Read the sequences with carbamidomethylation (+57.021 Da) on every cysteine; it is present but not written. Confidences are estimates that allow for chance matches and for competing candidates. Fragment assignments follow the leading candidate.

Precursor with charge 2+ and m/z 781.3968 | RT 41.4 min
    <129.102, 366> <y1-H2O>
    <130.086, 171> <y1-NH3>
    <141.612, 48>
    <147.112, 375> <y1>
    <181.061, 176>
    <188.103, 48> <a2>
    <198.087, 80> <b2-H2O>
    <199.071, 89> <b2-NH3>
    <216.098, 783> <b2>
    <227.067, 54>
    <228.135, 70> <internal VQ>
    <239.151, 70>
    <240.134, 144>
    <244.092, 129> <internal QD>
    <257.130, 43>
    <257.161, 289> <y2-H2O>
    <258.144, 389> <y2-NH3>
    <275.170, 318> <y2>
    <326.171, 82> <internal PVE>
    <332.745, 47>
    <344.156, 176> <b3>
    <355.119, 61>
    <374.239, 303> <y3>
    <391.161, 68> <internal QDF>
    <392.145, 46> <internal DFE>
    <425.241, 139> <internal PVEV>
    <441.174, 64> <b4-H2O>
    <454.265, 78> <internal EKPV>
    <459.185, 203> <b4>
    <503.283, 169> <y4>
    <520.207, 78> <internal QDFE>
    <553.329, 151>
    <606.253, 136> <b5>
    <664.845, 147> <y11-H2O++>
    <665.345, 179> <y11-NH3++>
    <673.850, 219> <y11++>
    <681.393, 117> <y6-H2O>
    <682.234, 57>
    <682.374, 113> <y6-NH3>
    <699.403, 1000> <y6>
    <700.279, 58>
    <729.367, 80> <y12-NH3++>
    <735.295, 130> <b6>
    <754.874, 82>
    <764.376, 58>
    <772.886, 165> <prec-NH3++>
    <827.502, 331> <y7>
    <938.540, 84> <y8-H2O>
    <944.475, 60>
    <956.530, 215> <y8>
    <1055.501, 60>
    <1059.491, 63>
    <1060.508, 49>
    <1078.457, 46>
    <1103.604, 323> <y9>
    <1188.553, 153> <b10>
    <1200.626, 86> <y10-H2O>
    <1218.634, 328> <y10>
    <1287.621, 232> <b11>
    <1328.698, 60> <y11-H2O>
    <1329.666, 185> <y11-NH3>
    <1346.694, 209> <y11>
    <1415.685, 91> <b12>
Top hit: SQQDFEKPVEVQK
Posterior probability: 99%
Close rivals: -
Formula: C68H108N18O24 | Error: +0.4 ppm | Share of listed intensity explained: 87% | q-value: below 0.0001 | Order not shown by the fragments: S1-Q2, P8-V9

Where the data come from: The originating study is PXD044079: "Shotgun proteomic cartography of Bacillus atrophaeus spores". Origin (species): Bacillus atrophaeus ATCC 9372. Recorded for this sample: strain: ATCC 9372; material: spores; extract: SDS-PAGE single band, trypsin digest. Protease: trypsin. Tandem mass spectra were obtained on Q Exactive HF.